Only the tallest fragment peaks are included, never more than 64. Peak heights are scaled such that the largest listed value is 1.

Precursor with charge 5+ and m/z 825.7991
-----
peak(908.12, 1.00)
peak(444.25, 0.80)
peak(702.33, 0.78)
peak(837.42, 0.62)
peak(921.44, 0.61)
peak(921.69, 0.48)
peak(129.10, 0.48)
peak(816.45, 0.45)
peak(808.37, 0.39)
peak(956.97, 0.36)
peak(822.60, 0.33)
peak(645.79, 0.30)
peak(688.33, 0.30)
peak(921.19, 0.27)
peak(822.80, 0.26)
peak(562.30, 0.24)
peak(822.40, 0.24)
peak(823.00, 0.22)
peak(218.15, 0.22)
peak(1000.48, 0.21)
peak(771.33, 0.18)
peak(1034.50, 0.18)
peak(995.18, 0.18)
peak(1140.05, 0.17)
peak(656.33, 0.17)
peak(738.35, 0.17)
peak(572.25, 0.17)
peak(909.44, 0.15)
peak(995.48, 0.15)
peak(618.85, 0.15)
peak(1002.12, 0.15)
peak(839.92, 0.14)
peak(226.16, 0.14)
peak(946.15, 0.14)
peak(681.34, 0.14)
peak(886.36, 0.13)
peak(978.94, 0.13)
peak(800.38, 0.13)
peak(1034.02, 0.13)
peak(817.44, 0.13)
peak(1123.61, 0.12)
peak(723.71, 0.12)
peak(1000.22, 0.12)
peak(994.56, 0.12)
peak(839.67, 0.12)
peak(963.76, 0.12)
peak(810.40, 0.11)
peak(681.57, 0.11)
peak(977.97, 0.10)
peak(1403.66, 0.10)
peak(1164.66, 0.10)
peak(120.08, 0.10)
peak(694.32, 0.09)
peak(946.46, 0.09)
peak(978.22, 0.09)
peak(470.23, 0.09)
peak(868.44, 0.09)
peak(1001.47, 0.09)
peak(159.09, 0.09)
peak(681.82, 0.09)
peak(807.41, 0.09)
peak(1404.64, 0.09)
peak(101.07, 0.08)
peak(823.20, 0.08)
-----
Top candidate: KPEDWDDKEFIPDPEDKKPEGYDDIPKELPDPEAK
How sure: 90%
Other possibilities: n/a
Modifications: none
Calculated mass: 4123.9426 Da
Intensity explained: 59%
Backbone bonds with an ion: 15 of 34
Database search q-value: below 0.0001
Neutral mass: 4123.959 Da
Explained peaks:
| m/z | ion |
|---|---|
| 120.08 | Imm-F |
| 129.10 | y1-H2O |
| 159.09 | Imm-W |
| 218.15 | y2 |
| 226.16 | b2 |
| 444.25 | y4 |
| 470.23 | b4 |
| 562.30 | y10²⁺ |
| 572.25 | b9²⁺ |
| 618.85 | y11²⁺ |
| 645.79 | b10²⁺ |
| 656.33 | y6 |
| 702.33 | b11²⁺ |
| 723.71 | y19³⁺ |
| 738.35 | b18³⁺ |
| 771.33 | b6 |
| 808.37 | b13²⁺ |
| 822.40 | prec-NH3⁵⁺ |
| 822.60 | prec-NH3⁵⁺ iso1 |
| 822.80 | prec-NH3⁵⁺ iso2 |
| 823.00 | prec-NH3⁵⁺ iso3 |
| 837.42 | y22³⁺ |
| 886.36 | b7 |
| 908.12 | y24³⁺ |
| 956.97 | y17²⁺ |
| 963.76 | b24³⁺ |
| 978.94 | b16²⁺ |
| 1001.47 | b25³⁺ |
| 1123.61 | y10 |
| 1403.66 | b11 |

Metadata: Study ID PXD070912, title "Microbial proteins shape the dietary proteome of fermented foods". Sample conditions: material: tempeh; extract: SDS lysate, S-Trap tryptic peptides. Proteins were digested with trypsin. Instrument = Orbitrap Exploris 480; fragmentation = HCD.